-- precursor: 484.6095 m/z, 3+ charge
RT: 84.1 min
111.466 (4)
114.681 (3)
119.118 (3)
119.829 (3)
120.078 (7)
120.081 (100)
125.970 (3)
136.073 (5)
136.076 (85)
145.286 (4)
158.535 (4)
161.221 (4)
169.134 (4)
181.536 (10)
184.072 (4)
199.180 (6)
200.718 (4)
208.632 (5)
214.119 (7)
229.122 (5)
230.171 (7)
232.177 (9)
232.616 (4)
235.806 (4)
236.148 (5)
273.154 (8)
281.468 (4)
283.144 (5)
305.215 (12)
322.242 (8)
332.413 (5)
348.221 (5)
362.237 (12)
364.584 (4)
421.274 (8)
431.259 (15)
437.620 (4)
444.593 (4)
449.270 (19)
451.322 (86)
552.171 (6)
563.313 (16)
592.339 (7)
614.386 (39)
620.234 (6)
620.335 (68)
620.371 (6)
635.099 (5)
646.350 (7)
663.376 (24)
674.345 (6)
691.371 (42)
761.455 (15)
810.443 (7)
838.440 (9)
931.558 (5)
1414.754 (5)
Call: (+304.21)-GSNGAFYK(+304.21) [99%]
Modified residues: a TMTpro tag on the N-terminus and a TMTpro tag on K8; Monoisotopic mass: 1450.8066 Da; Error: +0.1 ppm; Explained intensity: 74%; Precursor neutral mass: 1450.807 Da; Residues the ladder does not order: none
Assigned peaks: 451.322 y1 | 614.386 y2 | 761.455 y3 | 362.237 b1 | 449.270 b2 | 563.313 b3 | 620.335 b4 | 691.371 b5 | 838.440 b6 | 431.259 b2-18 | 674.345 b5-17 | 421.274 a2 | 592.339 a4 | 663.376 a5 | 810.443 a6 | 120.081 imm. F | 136.076 imm. Y | 305.215 intact tag

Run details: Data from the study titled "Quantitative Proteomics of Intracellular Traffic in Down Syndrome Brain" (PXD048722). Species of origin: Mus musculus. Sample conditions: strain: Ts65Dn x B6C3F1 offspring; material: cerebral cortex synaptic fraction; extract: Triton-insoluble synaptic fraction. Enzymatic digestion was performed using trypsin. Which instrument? Orbitrap Fusion.